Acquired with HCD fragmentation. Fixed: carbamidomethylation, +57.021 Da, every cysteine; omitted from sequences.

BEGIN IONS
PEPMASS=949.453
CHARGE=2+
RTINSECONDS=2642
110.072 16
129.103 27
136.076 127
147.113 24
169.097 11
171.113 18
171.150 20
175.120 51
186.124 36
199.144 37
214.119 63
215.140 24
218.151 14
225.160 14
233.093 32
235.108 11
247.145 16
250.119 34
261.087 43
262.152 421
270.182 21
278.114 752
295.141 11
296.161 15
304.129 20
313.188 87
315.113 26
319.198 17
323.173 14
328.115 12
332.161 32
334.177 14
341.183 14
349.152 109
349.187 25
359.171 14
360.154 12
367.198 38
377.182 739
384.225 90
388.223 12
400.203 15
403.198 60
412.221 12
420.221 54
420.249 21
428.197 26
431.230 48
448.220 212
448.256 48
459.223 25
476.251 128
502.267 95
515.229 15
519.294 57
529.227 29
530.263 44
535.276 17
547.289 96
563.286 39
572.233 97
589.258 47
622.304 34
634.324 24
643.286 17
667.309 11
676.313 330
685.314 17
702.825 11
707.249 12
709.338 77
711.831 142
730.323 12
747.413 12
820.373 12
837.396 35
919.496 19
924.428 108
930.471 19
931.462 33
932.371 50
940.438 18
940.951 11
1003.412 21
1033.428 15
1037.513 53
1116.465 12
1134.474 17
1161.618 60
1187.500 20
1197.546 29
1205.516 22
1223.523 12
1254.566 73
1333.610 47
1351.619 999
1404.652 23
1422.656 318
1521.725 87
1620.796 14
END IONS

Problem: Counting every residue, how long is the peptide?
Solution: The peptide has 18 residues.

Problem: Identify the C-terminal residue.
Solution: Lysine (K).

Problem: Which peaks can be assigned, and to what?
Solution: 1351.619 (y(13)) | 278.114 (b(2)) | 377.182 (b(3)) | 676.313 (y(13)++) | 1422.656 (y(14)) | 711.831 (y(14)++) | 476.251 (b(4)) | 136.076 (immonium Y) | 924.428 (y(9)) | 547.289 (b(5)) | 384.225 (int NVVA) | 313.188 (int NVV) | 1521.725 (y(15)) | 709.338 (y(7)) | 1254.566 (y(12)) | 214.119 (int NV) | 519.294 (a(5)) | 1037.513 (y(10)) | 448.256 (a(4)) | 1333.610 (y(13)-H2O) | 530.263 (b(5)-NH3) | 261.087 (b(2)-NH3) | 199.144 (int VV) | 186.124 (int NV-CO) | 837.396 (y(8)) | 250.119 (a(2)) | 622.304 (y(6)) | 1197.546 (y(11)) | 129.103 (y(1)-H2O) | 315.113 (int PGC) | 428.197 (int PGCL) | 349.187 (a(3)) | 459.223 (b(4)-NH3) | 147.113 (y(1)) | 1404.652 (y(14)-H2O) | 270.182 (int VVA) | 420.249 (y(4)) | 171.150 (int VV-CO) | 171.113 (int VA) | 319.198 (y(3)) | 535.276 (y(5)) | 643.286 (int PGCLSQ) | 515.229 (int PGCLS) | 359.171 (b(3)-H2O) | 1620.796 (y(16)) | 218.151 (y(2)) | 360.154 (b(3)-NH3) | 820.373 (y(8)-NH3) | 169.097 (int AP) | 702.825 (y(14)-H2O++) | 667.309 (y(13)-H2O++)

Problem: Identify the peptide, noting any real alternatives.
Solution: {"YNVVAPGCLSQSSDTTAK": 0.99}